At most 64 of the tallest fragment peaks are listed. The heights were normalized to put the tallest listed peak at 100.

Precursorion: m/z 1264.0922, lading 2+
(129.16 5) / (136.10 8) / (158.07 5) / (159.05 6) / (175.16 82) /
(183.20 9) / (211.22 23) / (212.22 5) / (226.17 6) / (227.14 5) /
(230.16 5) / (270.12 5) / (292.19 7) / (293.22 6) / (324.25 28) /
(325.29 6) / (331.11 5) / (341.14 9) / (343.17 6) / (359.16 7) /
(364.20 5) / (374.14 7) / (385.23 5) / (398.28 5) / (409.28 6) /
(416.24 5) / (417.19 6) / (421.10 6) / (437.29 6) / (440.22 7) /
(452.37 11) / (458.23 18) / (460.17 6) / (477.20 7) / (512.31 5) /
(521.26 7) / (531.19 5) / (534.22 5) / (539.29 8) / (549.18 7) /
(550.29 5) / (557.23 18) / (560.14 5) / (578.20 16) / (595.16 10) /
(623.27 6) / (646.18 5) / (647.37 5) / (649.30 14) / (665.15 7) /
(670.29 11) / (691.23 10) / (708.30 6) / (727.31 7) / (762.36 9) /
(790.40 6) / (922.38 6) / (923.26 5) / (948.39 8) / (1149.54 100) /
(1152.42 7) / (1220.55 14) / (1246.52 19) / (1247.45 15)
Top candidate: GAYEMAWSQQENALWLATSQSR 0.99
Chemical formula: C110H163N31O36S
Calculated monoisotopic mass: 2526.1598 Da
Precursor error: +4.0 ppm
Matched intensity: 36%
Bond coverage: 12 of 21
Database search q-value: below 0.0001
Fragment ions:
- 129.16: b2
- 136.10: Imm-Y
- 158.07: y1-NH3
- 159.05: Imm-W
- 175.16: y1
- 292.19: b3
- 421.10: b4
- 460.17: y4-NH3
- 477.20: y4
- 534.22: b5-H2O
- 560.14: y5-H2O
- 578.20: y5
- 595.16: a6
- 623.27: b6
- 649.30: y6
- 762.36: y7
- 948.39: y8
- 1152.42: b10
- 1246.52: y11
- 1247.45: y11 iso1

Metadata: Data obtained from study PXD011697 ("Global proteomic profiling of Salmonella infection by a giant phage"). Sample source (organism): Salmonella phage SPN3US. Sample conditions: material: cells; medium: M9CA medium with glucose. For digestion, trypsin was used. Data acquired on Orbitrap Fusion Lumos. Low-resolution MS/MS; allow 0.5 m/z on fragment masses.